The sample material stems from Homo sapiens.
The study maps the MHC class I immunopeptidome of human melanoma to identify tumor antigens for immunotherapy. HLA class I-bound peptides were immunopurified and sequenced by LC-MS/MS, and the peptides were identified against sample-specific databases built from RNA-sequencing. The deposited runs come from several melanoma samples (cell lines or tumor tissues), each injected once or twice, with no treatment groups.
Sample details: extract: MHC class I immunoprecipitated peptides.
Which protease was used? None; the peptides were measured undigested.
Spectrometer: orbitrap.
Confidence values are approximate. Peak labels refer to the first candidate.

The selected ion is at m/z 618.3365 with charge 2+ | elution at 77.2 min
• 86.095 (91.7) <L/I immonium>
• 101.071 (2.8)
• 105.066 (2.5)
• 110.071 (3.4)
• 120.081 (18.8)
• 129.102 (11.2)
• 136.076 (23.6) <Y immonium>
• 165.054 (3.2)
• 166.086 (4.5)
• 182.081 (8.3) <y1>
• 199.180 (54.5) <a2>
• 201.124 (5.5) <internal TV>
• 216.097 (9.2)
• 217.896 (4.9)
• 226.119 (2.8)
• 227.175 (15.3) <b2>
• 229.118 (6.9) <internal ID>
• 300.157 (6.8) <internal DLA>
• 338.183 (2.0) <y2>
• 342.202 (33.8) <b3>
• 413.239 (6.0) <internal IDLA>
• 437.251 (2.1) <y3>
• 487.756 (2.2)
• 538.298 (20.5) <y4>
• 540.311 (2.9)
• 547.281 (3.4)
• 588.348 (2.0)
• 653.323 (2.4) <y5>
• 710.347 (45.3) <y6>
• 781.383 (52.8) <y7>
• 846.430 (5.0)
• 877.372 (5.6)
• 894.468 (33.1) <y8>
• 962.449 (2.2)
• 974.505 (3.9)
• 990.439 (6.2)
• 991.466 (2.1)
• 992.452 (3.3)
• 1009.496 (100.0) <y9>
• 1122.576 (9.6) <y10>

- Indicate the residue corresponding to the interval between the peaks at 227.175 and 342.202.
  With a residue mass of 115.027, aspartate (D) matches the gap of 115.027.

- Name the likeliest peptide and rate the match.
  IIDLAGDTVRY
Confidence in the match: secure

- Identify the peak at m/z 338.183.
  At m/z 338.183 the ion is y2, which denotes the last 2 residues (RY), charge 1+.